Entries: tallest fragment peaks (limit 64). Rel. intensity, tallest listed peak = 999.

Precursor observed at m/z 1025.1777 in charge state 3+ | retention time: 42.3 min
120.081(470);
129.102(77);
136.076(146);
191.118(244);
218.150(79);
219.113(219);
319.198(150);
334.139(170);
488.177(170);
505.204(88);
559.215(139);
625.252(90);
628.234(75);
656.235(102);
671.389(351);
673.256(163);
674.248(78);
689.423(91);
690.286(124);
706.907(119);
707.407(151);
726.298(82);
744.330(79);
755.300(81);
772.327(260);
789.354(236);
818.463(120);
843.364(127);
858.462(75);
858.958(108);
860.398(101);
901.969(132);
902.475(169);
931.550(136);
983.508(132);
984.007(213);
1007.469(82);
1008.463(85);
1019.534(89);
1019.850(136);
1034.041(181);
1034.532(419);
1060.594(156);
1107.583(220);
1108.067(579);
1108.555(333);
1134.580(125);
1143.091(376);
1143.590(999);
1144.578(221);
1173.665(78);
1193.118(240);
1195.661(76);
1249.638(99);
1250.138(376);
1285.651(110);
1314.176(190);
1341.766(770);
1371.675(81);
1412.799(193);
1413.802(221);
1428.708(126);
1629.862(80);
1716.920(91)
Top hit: FADNGANVAFTYSSSEAPALELEKELTAK
Confidence in the match: 0.99
Modifications: none; Error: +6.0 ppm; Explained intensity: 69%; Backbone bonds with an ion: 20 of 28; Protein's organism: Cellulophaga lytica; Observed mass: 3072.511 Da; Residues whose order the peaks leave open: F1-A2, N4-G5, S14-E16, P18-A19, K24-L26, A28-K29
Labelled peaks:
y21²⁺ iso1 1143.59
y12 1341.77
imm F 120.08
y21²⁺ 1143.09
y12²⁺ 671.39
b8-NH3 772.33
a2 191.12
b8 789.35
y13 iso1 1413.80
y20²⁺ 1107.58
b2 219.11
y18²⁺ iso1 984.01
y13 1412.80
y19²⁺ 1034.04
b5-NH3 488.18
b3 334.14
y17²⁺ iso1 902.48
b7-NH3 673.26
y9 1060.59
y13²⁺ iso1 707.41
y3 319.20
imm Y 136.08
b6-NH3 559.22
y8 931.55
y18²⁺ 983.51
y17²⁺ 901.97
b9-NH3 843.36
b27²⁺ 1428.71
y21-NH3²⁺ 1134.58
b7 690.29
y7 818.46
y13²⁺ 706.91
y16²⁺ iso1 858.96
b9 860.40
y23²⁺ 1249.64
y6 689.42
b5 505.20
b10 1007.47
y2 218.15
y10 1173.67
y1-H2O 129.10
y16²⁺ 858.46

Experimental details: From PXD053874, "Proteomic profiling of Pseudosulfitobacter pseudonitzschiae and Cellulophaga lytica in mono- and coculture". The study covers Cellulophaga lytica and Pseudosulfitobacter pseudonitzschiae. The study examines how coculture on agar affects the proteomes of the marine bacteria Pseudosulfitobacter pseudonitzschiae SW and Cellulophaga lytica PlyA2, which interact through microbial hitchhiking. Monocultures of each strain and cocultures were grown on rich marine agar, with four biological replicate plates per condition, and analysed by label-free shotgun proteomics. Enzymatic digestion was performed using trypsin. Peptides were fragmented with HCD and the spectra were recorded on Orbitrap Exploris 480.